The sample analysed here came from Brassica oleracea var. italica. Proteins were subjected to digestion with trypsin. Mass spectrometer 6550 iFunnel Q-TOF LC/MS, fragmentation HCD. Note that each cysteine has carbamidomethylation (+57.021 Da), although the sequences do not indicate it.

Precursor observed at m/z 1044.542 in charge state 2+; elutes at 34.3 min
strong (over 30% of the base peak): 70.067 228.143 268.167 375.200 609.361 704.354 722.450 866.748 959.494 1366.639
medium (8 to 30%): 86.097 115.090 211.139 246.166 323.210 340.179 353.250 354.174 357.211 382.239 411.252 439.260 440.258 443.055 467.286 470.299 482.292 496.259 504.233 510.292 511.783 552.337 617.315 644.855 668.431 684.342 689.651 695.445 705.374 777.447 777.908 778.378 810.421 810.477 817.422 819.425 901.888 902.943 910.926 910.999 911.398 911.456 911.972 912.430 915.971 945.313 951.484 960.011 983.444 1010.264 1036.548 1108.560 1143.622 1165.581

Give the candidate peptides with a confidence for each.
GLPLEVISNGYQISLEEAR
Probability correct: 99%

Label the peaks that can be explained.
70.067 -> Imm-P, 609.361 -> b6, 959.494 -> y17²⁺, 704.354 -> y6, 268.167 -> b3, 1366.639 -> y12, 722.450 -> b7, 228.143 -> y2-H2O, 375.200 -> y3, 510.292 -> b5, 504.233 -> y4, 552.337 -> internal PLEVI, 1108.560 -> y9, 1165.581 -> y10, 617.315 -> y5, 86.097 -> Imm-L/I, 1143.622 -> b11